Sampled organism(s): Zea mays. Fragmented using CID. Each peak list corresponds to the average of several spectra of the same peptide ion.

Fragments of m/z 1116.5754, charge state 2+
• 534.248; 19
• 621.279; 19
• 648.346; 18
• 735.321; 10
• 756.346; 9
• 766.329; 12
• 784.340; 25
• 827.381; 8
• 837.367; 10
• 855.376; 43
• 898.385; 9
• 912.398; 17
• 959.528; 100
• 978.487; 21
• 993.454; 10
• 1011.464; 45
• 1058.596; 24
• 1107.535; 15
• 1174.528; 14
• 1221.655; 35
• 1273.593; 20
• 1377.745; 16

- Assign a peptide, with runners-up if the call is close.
  YIAGESYAGVYVPTLSSEVVK
Reliability: 0.99
Other candidates: nothing close

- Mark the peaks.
  534.248  b5
621.279  b6
648.346  y6
756.346  a7
766.329  b7-H2O
784.340  b7
827.381  a8
837.367  b8-H2O
855.376  b8
912.398  b9
959.528  y9
978.487  y19²⁺
993.454  b10-H2O
1011.464  b10
1058.596  y10
1174.528  b11
1221.655  y11
1273.593  b12
1377.745  y13

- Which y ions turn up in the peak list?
  y6, y9, y10, y11, y13 and y19.

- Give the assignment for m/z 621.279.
  The peak at m/z 621.279 is the ion b6, which here means the first 6 residues (YIAGES), charge 1+.

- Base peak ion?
  Ion: y9. m/z: 959.528. Corresponds to the last 9 residues (PTLSSEVVK), charge 1+.

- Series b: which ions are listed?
  b5, b6, b7, b8, b9, b10, b11 and b12.